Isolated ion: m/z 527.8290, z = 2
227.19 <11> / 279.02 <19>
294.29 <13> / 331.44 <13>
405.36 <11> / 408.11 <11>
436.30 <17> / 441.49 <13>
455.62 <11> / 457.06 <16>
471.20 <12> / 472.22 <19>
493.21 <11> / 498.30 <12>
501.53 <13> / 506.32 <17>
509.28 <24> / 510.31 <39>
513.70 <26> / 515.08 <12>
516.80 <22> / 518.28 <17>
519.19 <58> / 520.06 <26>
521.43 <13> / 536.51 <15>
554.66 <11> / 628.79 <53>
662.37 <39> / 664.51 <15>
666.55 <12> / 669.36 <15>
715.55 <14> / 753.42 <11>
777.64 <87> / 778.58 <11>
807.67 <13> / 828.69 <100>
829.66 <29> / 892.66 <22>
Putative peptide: LIIDVIGSPK (0.99)
Modified residues: none
Molecular formula: C49H87N11O14
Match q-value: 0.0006
From protein: Mitogen-activated protein kinase (MPK2-2, D8RZ17)
Protein positions: 245-254
Taxon: Selaginella moellendorffii
Neutral mass: 1053.643 Da
Residues whose order the peaks leave open: I6-G7, S8-K10
Peak identities:
y3 +SPK: 331.44
y5 +IG: 501.53
y7 +DV: 715.55
y8 +I: 828.69
b4: 455.62
b5 +V: 554.66
b5-18: 536.51
b2 or y2-17: 227.19
precursor-18(2+): 519.19
y8 13C: 829.66

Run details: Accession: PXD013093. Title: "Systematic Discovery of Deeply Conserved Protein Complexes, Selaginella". organism=Selaginella moellendorffii. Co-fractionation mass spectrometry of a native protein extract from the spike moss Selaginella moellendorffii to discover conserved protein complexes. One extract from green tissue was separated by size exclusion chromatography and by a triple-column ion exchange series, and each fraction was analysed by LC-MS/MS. Recorded for this sample: run type: fraction series; material: green tissue; extract: native protein extract, size exclusion chromatography; fraction: SEC fraction 03. The protein sample was treated with trypsin for digestion. These spectra were measured on Orbitrap Fusion Lumos. The fragment scans are low resolution (about ±0.5 m/z).